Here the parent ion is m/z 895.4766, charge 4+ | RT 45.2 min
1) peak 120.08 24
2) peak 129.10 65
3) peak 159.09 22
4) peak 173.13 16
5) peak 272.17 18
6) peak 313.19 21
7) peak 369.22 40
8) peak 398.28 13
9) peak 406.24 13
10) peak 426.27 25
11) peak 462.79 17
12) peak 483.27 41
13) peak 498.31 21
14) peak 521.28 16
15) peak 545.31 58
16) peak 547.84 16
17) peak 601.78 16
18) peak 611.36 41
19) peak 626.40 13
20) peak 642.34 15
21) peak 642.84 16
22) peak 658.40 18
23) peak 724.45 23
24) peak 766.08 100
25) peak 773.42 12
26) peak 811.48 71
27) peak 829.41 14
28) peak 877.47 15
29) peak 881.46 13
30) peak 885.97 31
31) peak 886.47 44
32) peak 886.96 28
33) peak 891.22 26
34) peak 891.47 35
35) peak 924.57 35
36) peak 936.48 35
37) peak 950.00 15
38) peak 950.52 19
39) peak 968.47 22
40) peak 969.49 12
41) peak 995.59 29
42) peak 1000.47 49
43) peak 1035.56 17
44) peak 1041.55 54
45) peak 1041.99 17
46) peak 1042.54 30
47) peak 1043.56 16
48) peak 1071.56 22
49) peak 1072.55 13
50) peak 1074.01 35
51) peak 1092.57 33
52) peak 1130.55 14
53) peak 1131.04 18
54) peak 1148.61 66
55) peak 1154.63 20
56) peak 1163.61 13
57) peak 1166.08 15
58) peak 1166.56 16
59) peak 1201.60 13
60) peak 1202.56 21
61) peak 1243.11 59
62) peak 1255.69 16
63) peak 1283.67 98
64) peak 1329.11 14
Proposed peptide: VRIGSLWGGDLEPGGWKFLDDADVALSLKNPPR
Certainty: 99%
PTMs: none
Formula: C163H252N44O47
Matched intensity: 61%
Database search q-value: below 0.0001
Taxon: Akkermansia muciniphila
Precursor neutral mass: 3577.877 Da
Order taken from the database: V1-L6, W7-D10, P13-G14, G15-K17, F18-D20, D21-D23, P32-R33
Assigned peaks: 120.08 b2-NH3²⁺; 159.09 imm W; 272.17 y2; 369.22 y3; 406.24 y7²⁺; 462.79 y8²⁺; 483.27 y4; 498.31 y9²⁺; 521.28 b10²⁺; 547.84 y10²⁺; 611.36 y5; 626.40 b6; 642.34 b12²⁺; 642.84 b12²⁺ M+1; 724.45 y6; 766.08 y21³⁺; 811.48 y7; 877.47 y16-NH3²⁺; 885.97 y16²⁺; 886.47 y16²⁺ M+1; 891.22 precursor-NH3⁴⁺; 891.47 precursor-NH3⁴⁺ M+1; 924.57 y8; 969.49 b18-H2O²⁺; 995.59 y9; 1041.55 b10; 1071.56 y19²⁺; 1092.57 b20²⁺; 1148.61 y21²⁺; 1154.63 b11; 1243.11 b23²⁺; 1255.69 a12; 1283.67 b12

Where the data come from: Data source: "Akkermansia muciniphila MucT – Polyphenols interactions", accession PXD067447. Sample species: Akkermansia muciniphila ATCC BAA-835. The sample: strain: MucT (ATCC BAA-835); material: cells; medium: basal medium; treatment: vehicle control; time: 21 h. The digesting enzyme was trypsin. The fragmentation method was HCD, and the measurements were made on Orbitrap Exploris 480.